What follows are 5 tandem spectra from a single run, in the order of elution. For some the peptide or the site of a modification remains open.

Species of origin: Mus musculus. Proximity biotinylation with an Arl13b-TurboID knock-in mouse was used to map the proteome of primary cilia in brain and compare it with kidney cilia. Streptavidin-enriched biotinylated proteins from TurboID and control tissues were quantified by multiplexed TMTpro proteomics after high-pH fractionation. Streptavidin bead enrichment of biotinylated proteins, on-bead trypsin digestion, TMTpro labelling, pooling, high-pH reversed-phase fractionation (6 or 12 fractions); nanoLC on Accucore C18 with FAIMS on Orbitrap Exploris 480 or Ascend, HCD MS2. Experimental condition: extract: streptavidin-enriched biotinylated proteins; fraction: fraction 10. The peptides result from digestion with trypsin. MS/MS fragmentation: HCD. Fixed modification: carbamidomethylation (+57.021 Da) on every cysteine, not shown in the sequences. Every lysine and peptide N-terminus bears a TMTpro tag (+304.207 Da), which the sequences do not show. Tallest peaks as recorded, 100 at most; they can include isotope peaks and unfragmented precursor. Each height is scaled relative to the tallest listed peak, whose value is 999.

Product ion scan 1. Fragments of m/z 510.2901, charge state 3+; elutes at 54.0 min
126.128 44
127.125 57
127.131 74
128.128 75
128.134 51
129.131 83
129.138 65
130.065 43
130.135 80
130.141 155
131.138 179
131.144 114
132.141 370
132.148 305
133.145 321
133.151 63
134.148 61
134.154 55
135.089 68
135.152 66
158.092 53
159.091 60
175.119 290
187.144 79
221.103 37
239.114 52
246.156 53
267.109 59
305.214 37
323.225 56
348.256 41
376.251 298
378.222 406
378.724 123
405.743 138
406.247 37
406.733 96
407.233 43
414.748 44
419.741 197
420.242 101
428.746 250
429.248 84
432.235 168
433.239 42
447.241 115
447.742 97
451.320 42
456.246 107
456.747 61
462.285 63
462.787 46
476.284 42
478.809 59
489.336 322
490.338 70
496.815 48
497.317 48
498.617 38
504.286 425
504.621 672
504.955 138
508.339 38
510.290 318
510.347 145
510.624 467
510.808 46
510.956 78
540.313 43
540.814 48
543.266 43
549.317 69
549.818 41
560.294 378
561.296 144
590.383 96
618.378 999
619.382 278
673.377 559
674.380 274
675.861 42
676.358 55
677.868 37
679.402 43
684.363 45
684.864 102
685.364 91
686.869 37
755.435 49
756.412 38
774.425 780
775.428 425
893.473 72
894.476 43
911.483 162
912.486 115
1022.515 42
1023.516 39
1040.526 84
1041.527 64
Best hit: AIEHTLQWAR 0.99
Precursor neutral mass: 1527.848 Da
Assigned peaks: [(126.13, "reporter ion"), (127.13, "reporter ion"), (127.13, "reporter ion"), (128.13, "reporter ion"), (128.13, "reporter ion"), (129.13, "reporter ion"), (129.14, "reporter ion"), (130.14, "reporter ion"), (130.14, "reporter ion"), (131.14, "reporter ion"), (131.14, "reporter ion"), (132.14, "reporter ion"), (132.15, "reporter ion"), (133.15, "reporter ion"), (133.15, "reporter ion"), (134.15, "reporter ion"), (134.15, "reporter ion"), (135.15, "reporter ion"), (158.09, "y1-17"), (159.09, "imm. W"), (175.12, "y1"), (221.10, "internal HT-18"), (239.11, "internal HT"), (246.16, "y2"), (267.11, "internal EH"), (305.21, "cleaved tag"), (348.26, "a1"), (376.25, "b1"), (378.22, "b4(2+)"), (378.72, "b4(2+) M+1"), (419.74, "b5-18(2+)"), (420.24, "b5-18(2+) M+1"), (428.75, "b5(2+)"), (429.25, "b5(2+) M+1"), (432.24, "y3"), (433.24, "y3 M+1"), (447.24, "y7-18(2+)"), (447.74, "y7-18(2+) M+1"), (456.25, "y7(2+)"), (456.75, "y7(2+) M+1"), (476.28, "b6-18(2+)"), (489.34, "b2"), (490.34, "b2 M+1"), (504.29, "parent-18(3+)"), (504.62, "parent-18(3+) M+1"), (504.96, "parent-18(3+) M+2"), (510.29, "parent(3+)"), (510.62, "parent(3+) M+1"), (510.96, "parent(3+) M+2"), (540.31, "b7-18(2+)"), (540.81, "b7-18(2+) M+1"), (543.27, "y4-17"), (549.32, "b7(2+)"), (549.82, "b7(2+) M+1"), (560.29, "y4"), (561.30, "y4 M+1"), (590.38, "a3"), (618.38, "b3"), (619.38, "b3 M+1"), (673.38, "y5"), (674.38, "y5 M+1"), (755.44, "b4"), (756.41, "y6-18"), (774.43, "y6"), (775.43, "y6 M+1"), (893.47, "y7-18"), (894.48, "y7-18 M+1"), (911.48, "y7"), (912.49, "y7 M+1"), (1022.52, "y8-18"), (1023.52, "y8-18 M+1"), (1040.53, "y8"), (1041.53, "y8 M+1")]

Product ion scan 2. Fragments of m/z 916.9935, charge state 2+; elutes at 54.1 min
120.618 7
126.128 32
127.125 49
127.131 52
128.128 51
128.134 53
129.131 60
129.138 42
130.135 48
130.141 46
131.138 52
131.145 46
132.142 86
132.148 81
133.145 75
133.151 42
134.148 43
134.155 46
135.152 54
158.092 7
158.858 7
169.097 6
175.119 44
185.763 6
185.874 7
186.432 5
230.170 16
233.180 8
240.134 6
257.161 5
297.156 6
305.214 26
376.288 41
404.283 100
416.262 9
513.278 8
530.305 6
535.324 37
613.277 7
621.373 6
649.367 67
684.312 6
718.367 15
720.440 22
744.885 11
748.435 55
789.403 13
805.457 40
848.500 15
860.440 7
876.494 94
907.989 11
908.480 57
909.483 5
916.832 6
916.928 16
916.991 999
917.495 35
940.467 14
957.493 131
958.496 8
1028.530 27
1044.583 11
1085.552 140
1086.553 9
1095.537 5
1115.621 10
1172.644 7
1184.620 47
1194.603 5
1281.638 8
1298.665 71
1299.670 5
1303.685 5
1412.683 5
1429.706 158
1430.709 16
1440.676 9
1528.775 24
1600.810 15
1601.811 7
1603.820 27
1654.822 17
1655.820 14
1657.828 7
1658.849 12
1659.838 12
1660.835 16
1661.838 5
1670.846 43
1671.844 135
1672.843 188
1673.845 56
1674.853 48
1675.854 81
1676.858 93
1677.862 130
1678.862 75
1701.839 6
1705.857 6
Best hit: VMNVGAPAAGMNAAVR 0.99
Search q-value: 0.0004; Protein match: ATP-dependent 6-phosphofructokinase, muscle type (Pfkm, P47857); Protein positions: 405-420; Precursor neutral mass: 1831.972 Da
Assigned peaks: [(126.13, "reporter ion"), (127.13, "reporter ion"), (127.13, "reporter ion"), (128.13, "reporter ion"), (128.13, "reporter ion"), (129.13, "reporter ion"), (129.14, "reporter ion"), (130.14, "reporter ion"), (130.14, "reporter ion"), (131.14, "reporter ion"), (131.15, "reporter ion"), (132.14, "reporter ion"), (132.15, "reporter ion"), (133.15, "reporter ion"), (133.15, "reporter ion"), (134.15, "reporter ion"), (134.16, "reporter ion"), (135.15, "reporter ion"), (158.09, "y1-17"), (169.10, "internal AP"), (175.12, "y1"), (240.13, "internal APA"), (257.16, "y2-17"), (297.16, "internal GAPA"), (305.21, "cleaved tag"), (376.29, "a1"), (404.28, "b1"), (416.26, "y4"), (513.28, "y5-17"), (530.31, "y5"), (535.32, "b2"), (621.37, "a3"), (649.37, "b3"), (718.37, "y7"), (720.44, "a4"), (748.44, "b4"), (789.40, "y8"), (805.46, "b5"), (848.50, "a6"), (860.44, "y9"), (876.49, "b6"), (907.99, "parent-18(2+)"), (908.48, "parent-17(2+)"), (916.99, "parent(2+)"), (917.50, "parent(2+) M+1"), (940.47, "y10-17"), (957.49, "y10"), (958.50, "y10 M+1"), (1028.53, "y11"), (1044.58, "b8"), (1085.55, "y12"), (1086.55, "y12 M+1"), (1115.62, "b9"), (1172.64, "b10"), (1184.62, "y13"), (1281.64, "y14-17"), (1298.67, "y14"), (1299.67, "y14 M+1"), (1303.69, "b11"), (1412.68, "y15-17"), (1429.71, "y15"), (1430.71, "y15 M+1")]

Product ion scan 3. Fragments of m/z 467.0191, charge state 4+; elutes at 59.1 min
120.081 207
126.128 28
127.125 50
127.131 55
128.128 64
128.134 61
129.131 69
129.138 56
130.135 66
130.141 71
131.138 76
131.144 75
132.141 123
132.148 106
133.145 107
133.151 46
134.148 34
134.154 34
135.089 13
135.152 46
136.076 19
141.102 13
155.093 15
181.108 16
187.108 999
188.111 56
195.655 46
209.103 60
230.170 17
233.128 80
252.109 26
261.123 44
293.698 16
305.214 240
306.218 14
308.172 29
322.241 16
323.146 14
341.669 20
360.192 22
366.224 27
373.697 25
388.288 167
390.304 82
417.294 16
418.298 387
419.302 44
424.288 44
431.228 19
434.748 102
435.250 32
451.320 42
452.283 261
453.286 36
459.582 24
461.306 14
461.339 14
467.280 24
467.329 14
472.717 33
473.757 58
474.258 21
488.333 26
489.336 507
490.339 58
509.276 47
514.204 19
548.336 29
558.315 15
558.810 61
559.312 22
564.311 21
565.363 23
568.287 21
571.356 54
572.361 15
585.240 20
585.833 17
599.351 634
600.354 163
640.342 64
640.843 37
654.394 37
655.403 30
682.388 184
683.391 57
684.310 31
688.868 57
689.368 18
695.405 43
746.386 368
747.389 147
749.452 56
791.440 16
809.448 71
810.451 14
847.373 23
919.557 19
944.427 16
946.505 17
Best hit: IAPYVAHNFN[Ammonia-loss]K 0.70
Precursor neutral mass: 1864.047 Da
Assigned peaks: [(120.08, "imm. F"), (126.13, "reporter ion"), (127.13, "reporter ion"), (127.13, "reporter ion"), (128.13, "reporter ion"), (128.13, "reporter ion"), (129.13, "reporter ion"), (129.14, "reporter ion"), (130.14, "reporter ion"), (130.14, "reporter ion"), (131.14, "reporter ion"), (131.14, "reporter ion"), (132.14, "reporter ion"), (132.15, "reporter ion"), (133.15, "reporter ion"), (133.15, "reporter ion"), (134.15, "reporter ion"), (134.15, "reporter ion"), (135.15, "reporter ion"), (136.08, "imm. Y"), (305.21, "cleaved tag"), (306.22, "cleaved tag M+1"), (308.17, "internal VAH"), (323.15, "internal AHN"), (360.19, "internal PYV"), (390.30, "a1"), (418.30, "b1"), (419.30, "b1 M+1"), (431.23, "internal APYV"), (451.32, "y1"), (459.58, "y9(3+)"), (461.34, "a2"), (473.76, "y5(2+)"), (474.26, "y5(2+) M+1"), (489.34, "b2"), (490.34, "b2 M+1"), (509.28, "y6(2+)"), (548.34, "y2"), (558.81, "y7(2+)"), (559.31, "y7(2+) M+1"), (568.29, "internal PYVAH"), (585.83, "b8(2+)"), (640.34, "y8(2+)"), (640.84, "y8(2+) M+1"), (688.87, "y9(2+)"), (689.37, "y9(2+) M+1"), (695.41, "y3"), (749.45, "b4"), (791.44, "y4-18"), (809.45, "y4"), (810.45, "y4 M+1"), (919.56, "b6"), (946.51, "y5")]

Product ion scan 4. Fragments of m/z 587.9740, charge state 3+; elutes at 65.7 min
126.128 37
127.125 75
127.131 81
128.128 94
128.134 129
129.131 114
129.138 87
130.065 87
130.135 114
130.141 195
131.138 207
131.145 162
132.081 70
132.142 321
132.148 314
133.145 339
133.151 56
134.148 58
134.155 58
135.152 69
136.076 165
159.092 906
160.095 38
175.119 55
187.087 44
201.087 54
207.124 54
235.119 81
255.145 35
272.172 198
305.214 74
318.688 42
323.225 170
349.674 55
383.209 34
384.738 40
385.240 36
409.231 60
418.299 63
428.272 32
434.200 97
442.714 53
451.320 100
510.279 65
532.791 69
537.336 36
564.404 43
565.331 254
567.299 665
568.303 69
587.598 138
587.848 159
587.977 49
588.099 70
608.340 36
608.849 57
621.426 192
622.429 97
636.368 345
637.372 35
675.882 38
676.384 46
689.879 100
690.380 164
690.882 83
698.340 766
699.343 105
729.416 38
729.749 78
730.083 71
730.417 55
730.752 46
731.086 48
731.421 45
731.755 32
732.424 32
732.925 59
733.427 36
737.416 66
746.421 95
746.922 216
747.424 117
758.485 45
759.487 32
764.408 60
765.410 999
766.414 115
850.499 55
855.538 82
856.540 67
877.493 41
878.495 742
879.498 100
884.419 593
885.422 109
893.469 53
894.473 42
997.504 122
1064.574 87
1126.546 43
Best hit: PYAELWMGTHPR 0.99
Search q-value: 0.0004; Protein match: Mannose-6-phosphate isomerase (Mpi, Q924M7); Protein positions: 45-56; Precursor neutral mass: 1760.900 Da
Assigned peaks: [(126.13, "reporter ion"), (127.13, "reporter ion"), (127.13, "reporter ion"), (128.13, "reporter ion"), (128.13, "reporter ion"), (129.13, "reporter ion"), (129.14, "reporter ion"), (130.14, "reporter ion"), (130.14, "reporter ion"), (131.14, "reporter ion"), (131.15, "reporter ion"), (132.14, "reporter ion"), (132.15, "reporter ion"), (133.15, "reporter ion"), (133.15, "reporter ion"), (134.15, "reporter ion"), (134.16, "reporter ion"), (135.15, "reporter ion"), (136.08, "imm. Y"), (159.09, "imm. W"), (160.10, "imm. W M+1"), (175.12, "y1"), (201.09, "internal AE"), (207.12, "internal HP-28"), (235.12, "internal HP"), (255.15, "y2-17"), (272.17, "y2"), (305.21, "cleaved tag"), (349.67, "y6(2+)"), (409.23, "y3"), (434.20, "y7-17(2+)"), (442.71, "y7(2+)"), (510.28, "y4"), (537.34, "a2"), (565.33, "b2"), (567.30, "y5"), (568.30, "y5 M+1"), (587.98, "parent(3+)"), (636.37, "b3"), (637.37, "b3 M+1"), (698.34, "y6"), (699.34, "y6 M+1"), (737.42, "a4"), (765.41, "b4"), (766.41, "b4 M+1"), (850.50, "a5"), (878.50, "b5"), (879.50, "b5 M+1"), (884.42, "y7"), (885.42, "y7 M+1"), (997.50, "y8"), (1064.57, "b6"), (1126.55, "y9")]

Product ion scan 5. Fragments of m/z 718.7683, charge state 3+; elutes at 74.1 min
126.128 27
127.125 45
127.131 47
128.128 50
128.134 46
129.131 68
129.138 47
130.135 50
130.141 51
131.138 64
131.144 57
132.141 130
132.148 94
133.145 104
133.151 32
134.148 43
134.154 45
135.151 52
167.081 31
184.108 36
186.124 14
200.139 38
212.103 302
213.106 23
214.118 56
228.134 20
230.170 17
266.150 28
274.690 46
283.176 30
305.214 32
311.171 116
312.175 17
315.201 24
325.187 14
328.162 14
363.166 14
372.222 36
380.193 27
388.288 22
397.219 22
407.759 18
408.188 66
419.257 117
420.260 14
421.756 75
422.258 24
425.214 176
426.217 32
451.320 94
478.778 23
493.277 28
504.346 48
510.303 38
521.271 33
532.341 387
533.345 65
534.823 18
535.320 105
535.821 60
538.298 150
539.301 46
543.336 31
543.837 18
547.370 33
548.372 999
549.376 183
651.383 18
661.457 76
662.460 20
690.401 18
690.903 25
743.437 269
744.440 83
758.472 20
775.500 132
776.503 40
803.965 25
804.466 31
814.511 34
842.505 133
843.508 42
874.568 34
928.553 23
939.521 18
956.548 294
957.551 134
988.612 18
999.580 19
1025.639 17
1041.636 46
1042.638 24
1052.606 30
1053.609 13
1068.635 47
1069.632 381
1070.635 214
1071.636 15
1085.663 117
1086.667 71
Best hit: NLPNVNLPNVNLPK 0.99
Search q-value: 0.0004; Protein match: Calcium-dependent secretion activator 1 (Cadps, Q80TJ1); Protein positions: 1016-1029; Precursor neutral mass: 2153.283 Da
Assigned peaks: [(126.13, "reporter ion"), (127.13, "reporter ion"), (127.13, "reporter ion"), (128.13, "reporter ion"), (128.13, "reporter ion"), (129.13, "reporter ion"), (129.14, "reporter ion"), (130.14, "reporter ion"), (130.14, "reporter ion"), (131.14, "reporter ion"), (131.14, "reporter ion"), (132.14, "reporter ion"), (132.15, "reporter ion"), (133.15, "reporter ion"), (133.15, "reporter ion"), (134.15, "reporter ion"), (134.15, "reporter ion"), (135.15, "reporter ion"), (184.11, "internal PN-28"), (186.12, "internal NV-28"), (200.14, "internal NL-28"), (212.10, "internal PN"), (213.11, "internal PN M+1"), (214.12, "internal NV"), (228.13, "internal NL"), (274.69, "y2(2+)"), (305.21, "cleaved tag"), (311.17, "internal PNV"), (312.18, "internal PNV M+1"), (325.19, "internal LPN"), (328.16, "internal NVN"), (419.26, "b1"), (420.26, "b1 M+1"), (425.21, "internal PNVN"), (426.22, "internal PNVN M+1"), (451.32, "y1"), (504.35, "a2"), (532.34, "b2"), (533.35, "b2 M+1"), (534.82, "y7-17(2+)"), (538.30, "internal PNVNL"), (539.30, "internal PNVNL M+1"), (543.34, "y7(2+)"), (543.84, "y7(2+) M+1"), (548.37, "y2"), (549.38, "y2 M+1"), (661.46, "y3"), (662.46, "y3 M+1"), (743.44, "b4"), (744.44, "b4 M+1"), (758.47, "y4-17"), (775.50, "y4"), (776.50, "y4 M+1"), (814.51, "a5"), (842.51, "b5"), (843.51, "b5 M+1"), (874.57, "y5"), (928.55, "a6"), (939.52, "b6-17"), (956.55, "b6"), (957.55, "b6 M+1"), (988.61, "y6"), (1041.64, "a7"), (1042.64, "a7 M+1"), (1052.61, "b7-17"), (1053.61, "b7-17 M+1"), (1068.64, "y7-17"), (1069.63, "b7"), (1070.64, "b7 M+1"), (1071.64, "b7 M+2"), (1085.66, "y7"), (1086.67, "y7 M+1")]